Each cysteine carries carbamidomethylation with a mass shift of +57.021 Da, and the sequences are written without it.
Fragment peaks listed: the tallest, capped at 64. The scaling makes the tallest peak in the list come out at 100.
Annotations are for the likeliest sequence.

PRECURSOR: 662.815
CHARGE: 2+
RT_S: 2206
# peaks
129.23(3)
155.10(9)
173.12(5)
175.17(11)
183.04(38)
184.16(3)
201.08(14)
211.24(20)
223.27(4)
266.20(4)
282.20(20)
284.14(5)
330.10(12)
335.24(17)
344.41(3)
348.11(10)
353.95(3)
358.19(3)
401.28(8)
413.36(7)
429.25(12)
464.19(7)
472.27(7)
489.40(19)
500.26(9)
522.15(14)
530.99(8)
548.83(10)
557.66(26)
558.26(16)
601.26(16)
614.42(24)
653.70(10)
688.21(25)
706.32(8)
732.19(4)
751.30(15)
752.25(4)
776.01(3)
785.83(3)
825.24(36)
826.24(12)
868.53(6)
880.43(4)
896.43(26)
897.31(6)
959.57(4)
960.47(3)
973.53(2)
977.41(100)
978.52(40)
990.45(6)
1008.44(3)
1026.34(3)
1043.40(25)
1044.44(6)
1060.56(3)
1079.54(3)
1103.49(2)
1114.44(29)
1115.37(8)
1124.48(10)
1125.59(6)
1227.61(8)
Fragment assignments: y1 +R at 175.17 | y2 +C at 335.24 | y3 +E at 464.19 | y4 +H at 601.26 | y5 +S at 688.21 | y6 +H at 825.24 | y6 2+ at 413.36 | y7 +A at 896.43 | y8 +F at 1043.40 | y8 2+ at 522.15 | y9 +A at 1114.44 | y9 2+ at 557.66 | y10 +L at 1227.61 | y10 2+ at 614.42 | b2 +PL at 211.24 | b3 +A at 282.20 | b4 +F at 429.25 | b5 +A at 500.26 | b9 at 990.45 | y8-NH3 at 1026.34 | y9-H2O 2+ at 548.83 | b7-H2O at 706.32 | a2 at 183.04 | a4 at 401.28 | a5 at 472.27 | p-H2O 2+ at 653.70 | y6 isotope at 826.24 | y7 isotope at 897.31 | y8 isotope at 1044.44 | y9 isotope at 1115.37
ID: PLAFAHSHECR
Chance of being right: 99%
Other contenders: none close
Mods: only the fixed ones
Formula: C57H85N19O16S
Intensity explained: 58%
Bond coverage: 10 of 10
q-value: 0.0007
From protein: Apolipoprotein Bb, tandem duplicate 1 isoform X1 (apobb.1, A0A8M2B7H0)
Location: 1823-1833
Observed mass: 1323.615 Da

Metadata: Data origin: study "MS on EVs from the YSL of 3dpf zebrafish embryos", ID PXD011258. Organism of origin: Danio rerio. Conditions of this sample: material: extracellular vesicles. Protease for the digest: trypsin. Instrument = LTQ Orbitrap; fragmentation = HCD. MS2 resolution: low (0.5 m/z tolerance).